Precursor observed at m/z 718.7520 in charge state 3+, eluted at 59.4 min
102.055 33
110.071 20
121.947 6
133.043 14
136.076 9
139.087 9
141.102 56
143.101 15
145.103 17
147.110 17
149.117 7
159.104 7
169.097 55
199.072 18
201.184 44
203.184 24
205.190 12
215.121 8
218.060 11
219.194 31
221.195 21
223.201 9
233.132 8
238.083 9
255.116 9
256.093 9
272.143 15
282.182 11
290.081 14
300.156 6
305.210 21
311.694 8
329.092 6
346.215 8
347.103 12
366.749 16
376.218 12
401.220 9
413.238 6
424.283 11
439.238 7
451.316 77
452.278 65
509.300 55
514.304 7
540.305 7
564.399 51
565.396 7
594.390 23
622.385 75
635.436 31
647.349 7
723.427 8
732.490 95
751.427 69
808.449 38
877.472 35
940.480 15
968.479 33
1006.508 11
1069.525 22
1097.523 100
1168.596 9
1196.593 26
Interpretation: [iTRAQ8plex]-FGLEGC[Carbamidomethyl]EVLIPALK[iTRAQ8plex] (almost certain, 99%)
Bonds covered: 12 of 13
From protein: 2-oxoglutarate dehydrogenase complex component E1 (Ogdh, Q5XI78)
Residues: 278-291
Residues whose order the peaks leave open: none
Assigned peaks:
  451.32 y1
  564.40 y2
  635.44 y3
  732.49 y4
  366.75 y4 2+
  452.28 b1
  509.30 b2
  622.39 b3
  751.43 b4
  808.45 b5
  968.48 b6
  1097.52 b7
  1196.59 b8
  424.28 a1
  594.39 a3
  723.43 a4
  940.48 a6
  1069.53 a7
  1168.60 a8
  141.10 PA-CO internal
  169.10 PA internal
  218.06 GC[Carbamidomethyl] internal
  282.18 IPA internal
  290.08 C[Carbamidomethyl]E internal
  300.16 GLE internal
  329.09 EGC[Carbamidomethyl]-H2O internal
  347.10 EGC[Carbamidomethyl] internal
  102.06 Imm-E
  133.04 Imm-C(cam)
  305.21 cleaved tag
  565.40 y2 isotope

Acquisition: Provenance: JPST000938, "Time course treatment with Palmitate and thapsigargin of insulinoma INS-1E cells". Organism: Rattus rattus. The sample: material: INS-1E insulinoma cells; strain: INS-1E. The peptides come from proteins digested with trypsin. The mass spectrometer used was LTQ Orbitrap Velos, with HCD as the fragmentation method.